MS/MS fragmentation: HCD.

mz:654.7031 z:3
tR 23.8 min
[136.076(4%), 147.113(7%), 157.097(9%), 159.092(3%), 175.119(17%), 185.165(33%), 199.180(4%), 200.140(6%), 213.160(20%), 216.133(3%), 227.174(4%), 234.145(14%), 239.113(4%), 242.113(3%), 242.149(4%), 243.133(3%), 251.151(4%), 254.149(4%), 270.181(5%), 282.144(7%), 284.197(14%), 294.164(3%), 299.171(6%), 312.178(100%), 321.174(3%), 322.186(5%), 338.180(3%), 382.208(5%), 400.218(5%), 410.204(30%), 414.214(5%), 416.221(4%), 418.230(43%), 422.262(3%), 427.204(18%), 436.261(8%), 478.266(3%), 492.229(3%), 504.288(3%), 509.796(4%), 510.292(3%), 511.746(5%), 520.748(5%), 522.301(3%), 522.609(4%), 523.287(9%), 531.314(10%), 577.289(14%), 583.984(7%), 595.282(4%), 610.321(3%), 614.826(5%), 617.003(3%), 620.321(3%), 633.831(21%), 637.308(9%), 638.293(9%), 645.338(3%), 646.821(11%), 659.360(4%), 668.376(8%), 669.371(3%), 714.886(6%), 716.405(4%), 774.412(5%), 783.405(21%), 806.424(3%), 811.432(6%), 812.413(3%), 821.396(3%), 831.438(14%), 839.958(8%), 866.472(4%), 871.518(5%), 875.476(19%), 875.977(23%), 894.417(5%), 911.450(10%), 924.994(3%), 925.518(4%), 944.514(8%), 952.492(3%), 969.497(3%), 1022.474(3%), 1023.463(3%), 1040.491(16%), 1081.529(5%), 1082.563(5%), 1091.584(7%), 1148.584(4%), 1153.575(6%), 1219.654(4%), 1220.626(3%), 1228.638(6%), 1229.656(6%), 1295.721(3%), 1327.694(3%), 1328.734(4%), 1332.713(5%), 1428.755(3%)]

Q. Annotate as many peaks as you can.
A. 147.113: y1 +K, 234.145: y2 +S, 321.174: y3 +S, 418.230: y4 +P, 531.314: y5 +L, 668.376: y6 +H, 831.438: y7 +Y, 416.221: y7 2+, 944.514: y8 +I, 1091.584: y9 +F, 1228.638: y10 +H, 614.826: y10 2+, 1428.755: y12 +TV, 714.886: y12 2+, 783.405: y13 2+ +H, 839.958: y14 2+ +L, 875.476: y15 2+ +A, 583.984: y15 3+, 213.160: b2 +LV, 284.197: b3 +A, 871.518: b8, 436.261: b8 2+, 509.796: b9 2+ +F, 716.405: b12 2+ +IYH, 216.133: y2-H2O, 400.218: y4-H2O, 774.412: y13-H2O 2+, 866.472: y15-H2O 2+, 185.165: a2, 322.186: int. ALH, 338.180: int. HTV, 414.214: int. IYH, 136.076: imm. Y, 875.977: y15 2+ 13C

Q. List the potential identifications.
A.
1. LVALHTVHFIYHLPSSK (confidence 99%)